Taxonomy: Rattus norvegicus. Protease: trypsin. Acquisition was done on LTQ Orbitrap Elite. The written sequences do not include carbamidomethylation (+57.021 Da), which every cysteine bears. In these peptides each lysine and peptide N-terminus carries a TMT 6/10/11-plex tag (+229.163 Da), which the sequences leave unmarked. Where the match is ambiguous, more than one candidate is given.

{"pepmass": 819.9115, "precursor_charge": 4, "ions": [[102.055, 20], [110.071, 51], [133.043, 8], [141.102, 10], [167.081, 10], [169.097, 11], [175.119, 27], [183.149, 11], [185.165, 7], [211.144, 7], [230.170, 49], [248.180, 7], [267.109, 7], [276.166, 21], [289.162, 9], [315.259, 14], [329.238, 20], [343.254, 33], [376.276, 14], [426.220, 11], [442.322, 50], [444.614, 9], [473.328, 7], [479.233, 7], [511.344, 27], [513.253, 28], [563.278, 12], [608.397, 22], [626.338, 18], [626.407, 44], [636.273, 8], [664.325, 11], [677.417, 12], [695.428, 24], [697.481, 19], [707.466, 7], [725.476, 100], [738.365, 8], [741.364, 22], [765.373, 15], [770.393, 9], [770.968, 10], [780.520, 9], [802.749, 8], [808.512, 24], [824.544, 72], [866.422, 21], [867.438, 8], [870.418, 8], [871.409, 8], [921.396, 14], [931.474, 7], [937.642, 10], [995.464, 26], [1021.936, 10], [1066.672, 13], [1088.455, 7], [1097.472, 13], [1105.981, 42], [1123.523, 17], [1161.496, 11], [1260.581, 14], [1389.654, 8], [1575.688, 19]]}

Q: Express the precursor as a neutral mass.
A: 3275.617 Da [(m/z − 1.00728) × 4].

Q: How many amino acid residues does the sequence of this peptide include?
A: Its length is 28 residues.

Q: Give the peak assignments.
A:
mz,ion
175.119,y1 +R
276.166,y2 +T
563.278,y5 +GTE
664.325,y6 +T
765.373,y7 +T
866.422,y8 +T
995.464,y9 +E
1123.523,y10 +Q
1260.581,y11 +H
1575.688,y14 +GEE
921.396,y16++ +HE
1021.936,y18++ +SN
1105.981,y20++ +PA
329.238,b1 +V
442.322,b2 +I
626.407,b4 +PS
725.476,b5 +V
824.544,b6 +V
1066.672,b8 +IE
1097.472,y20-NH3++
1161.496,y21-H2O++
608.397,b4-H2O
707.466,b5-H2O
697.481,a5
141.102,internal PA-CO
169.097,internal PA
183.149,internal IP-CO
211.144,internal IP
267.109,internal HE
636.273,internal PASNHE
102.055,immonium E
110.071,immonium H
230.170,intact tag

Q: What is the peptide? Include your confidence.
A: VIPSVVIEPASNHEGEEHQETTTGTETR [99%]

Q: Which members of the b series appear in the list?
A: b1, b2, b4, b5, b6 and b8.

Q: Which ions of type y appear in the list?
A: y1, y2, y5, y6, y7, y8, y9, y10, y11, y14, y16, y18 and y20.

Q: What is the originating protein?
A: Amphiphysin (Amph, O08838), residues 529 to 556.

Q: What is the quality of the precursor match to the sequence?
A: Using the theoretical m/z of 819.9100, one obtains an error of +1.8 ppm.